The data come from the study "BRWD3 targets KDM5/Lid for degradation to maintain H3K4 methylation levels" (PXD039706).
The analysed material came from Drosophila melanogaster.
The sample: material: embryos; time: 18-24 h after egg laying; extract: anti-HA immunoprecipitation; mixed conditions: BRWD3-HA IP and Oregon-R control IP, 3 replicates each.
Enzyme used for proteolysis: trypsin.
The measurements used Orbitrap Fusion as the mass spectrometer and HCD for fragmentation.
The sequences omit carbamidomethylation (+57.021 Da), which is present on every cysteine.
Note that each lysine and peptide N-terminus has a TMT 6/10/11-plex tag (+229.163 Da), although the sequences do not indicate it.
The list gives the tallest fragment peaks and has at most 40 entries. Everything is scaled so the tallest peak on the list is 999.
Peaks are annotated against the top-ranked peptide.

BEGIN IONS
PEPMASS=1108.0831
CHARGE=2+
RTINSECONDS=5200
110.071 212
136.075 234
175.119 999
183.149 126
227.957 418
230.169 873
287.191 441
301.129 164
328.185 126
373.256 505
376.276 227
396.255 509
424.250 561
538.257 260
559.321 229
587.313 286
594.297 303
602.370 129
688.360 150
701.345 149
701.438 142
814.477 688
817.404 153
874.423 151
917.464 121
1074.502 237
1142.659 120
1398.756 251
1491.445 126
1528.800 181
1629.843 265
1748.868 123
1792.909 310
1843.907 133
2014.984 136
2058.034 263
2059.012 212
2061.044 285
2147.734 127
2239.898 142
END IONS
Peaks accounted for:
| m/z | ion |
|---|---|
| 110.071 | immonium H |
| 136.075 | immonium Y |
| 175.119 | y1 |
| 230.169 | whole tag |
| 287.191 | b1 |
| 301.129 | int. HY |
| 328.185 | int. LVD |
| 373.256 | y3 |
| 396.255 | a2 |
| 424.250 | b2 |
| 559.321 | a3 |
| 587.313 | b3 |
| 594.297 | b9^2+ |
| 688.360 | b4 |
| 701.345 | b11^2+ |
| 814.477 | y7 |
| 817.404 | b5 |
| 874.423 | b6 |
| 1074.502 | b8 |
| 1398.756 | y13 |
Candidate sequences:
1. GHYTEGAELVDNVLDVVR (confident)
PTMs: only the fixed ones
Theoretical neutral mass: 2214.1484 Da
Precursor error: +1.5 ppm
Explained intensity: 65%
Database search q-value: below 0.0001
Source protein: Tubulin beta-3 chain (betaTub60D, P08841)
Species: Drosophila melanogaster
Measured neutral mass: 2214.152 Da
Residues whose order the peaks leave open: A7-E8, V10-D11, N12-D15